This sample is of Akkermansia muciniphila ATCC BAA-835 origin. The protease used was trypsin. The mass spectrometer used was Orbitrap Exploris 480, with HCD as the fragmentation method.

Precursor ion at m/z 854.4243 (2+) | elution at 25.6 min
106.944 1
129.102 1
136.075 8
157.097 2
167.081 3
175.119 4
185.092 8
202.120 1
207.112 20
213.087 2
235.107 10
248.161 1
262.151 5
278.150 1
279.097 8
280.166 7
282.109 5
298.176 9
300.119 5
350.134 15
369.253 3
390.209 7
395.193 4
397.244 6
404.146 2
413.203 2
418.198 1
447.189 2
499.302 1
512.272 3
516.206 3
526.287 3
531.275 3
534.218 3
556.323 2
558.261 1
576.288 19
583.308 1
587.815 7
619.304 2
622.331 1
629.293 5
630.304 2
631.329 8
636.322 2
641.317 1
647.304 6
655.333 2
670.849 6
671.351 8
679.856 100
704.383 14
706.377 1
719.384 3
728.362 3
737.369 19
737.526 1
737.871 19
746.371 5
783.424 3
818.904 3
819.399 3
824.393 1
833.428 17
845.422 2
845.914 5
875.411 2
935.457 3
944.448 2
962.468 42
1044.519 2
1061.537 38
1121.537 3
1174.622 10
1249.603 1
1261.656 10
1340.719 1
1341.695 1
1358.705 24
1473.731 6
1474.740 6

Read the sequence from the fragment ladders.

Charge 2+ and m/z 854.4243 put the neutral mass of the precursor at 1706.834 Da.

y ions in order from the C-terminus, measured from water plus a proton (19.018):
y1 175.119: +156.101 = R
y2 262.151: +87.032 = S
y3 390.209: +128.058 = Q
y4 576.288: +186.079 = W
y5 704.383: +128.095 = K
y6 833.428: +129.045 = E
y7 962.468: +129.040 = E
y8 1061.537: +99.069 = V
y9 1174.622: +113.085 = L/I
y10 1261.656: +87.034 = S
y11 1358.705: +97.049 = P
y12 1473.731: +115.026 = D
From the last y ion to the whole peptide (MH+): 234.11 = a mass that would fit A + Y, or F + S, or H + P

b series, N-terminal residue first, counted from a proton (1.007):
b2 235.107: +234.100 = a mass that would fit A + Y, or F + S, or H + P
b3 350.134: +115.027 = D
b4 447.189: +97.055 = P
b5 534.218: +87.029 = S
b6 647.304: +113.086 = L/I
b7 746.371: +99.067 = V
b8 875.411: +129.040 = E

Sequence with mass gaps: <234.100>DPSLVEEKWQSR. I and L are not distinguished.

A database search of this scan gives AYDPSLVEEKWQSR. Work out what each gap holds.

234.100 Da is AY, whose residues add up to 234.100.
The peptide's calculated mass is 1706.826 Da.

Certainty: confident, 99%
Fragment assignments: 136.075 [immonium Y]; 157.097 [int. PS-CO]; 167.081 [int. PS-H2O]; 175.119 [y1]; 185.092 [int. PS]; 207.112 [a2]; 213.087 [int. DP]; 235.107 [b2]; 262.151 [y2]; 279.097 [int. YD]; 280.166 [int. PSL-H2O]; 282.109 [int. DPS-H2O]; 298.176 [int. PSL]; 300.119 [int. DPS]; 350.134 [b3]; 390.209 [y3]; 397.244 [int. PSLV]; 413.203 [int. DPSL]; 447.189 [b4]; 516.206 [b5-H2O]; 526.287 [int. PSLVE]; 531.275 [y8++]; 534.218 [b5]; 558.261 [b10-NH3++]; 576.288 [y4]; 587.815 [y9++]; 619.304 [a6]; 622.331 [y10-H2O++]; 629.293 [b6-H2O]; 631.329 [y10++]; 647.304 [b6]; 655.333 [int. PSLVEE]; 670.849 [y11-H2O++]; 671.351 [y11-H2O++ 13C]; 679.856 [y11++]; 704.383 [y5]; 728.362 [b7-H2O]; 737.369 [y12++]; 737.871 [y12++ 13C]; 746.371 [b7]; 818.904 [y13++]; 819.399 [y13++ 13C]; 833.428 [y6]; 845.422 [parent-H2O++]; 845.914 [parent-NH3++]; 875.411 [b8]; 962.468 [y7]; 1044.519 [y8-NH3]; 1061.537 [y8]; 1174.622 [y9]; 1261.656 [y10]; 1358.705 [y11]; 1473.731 [y12]; 1474.740 [y12 13C]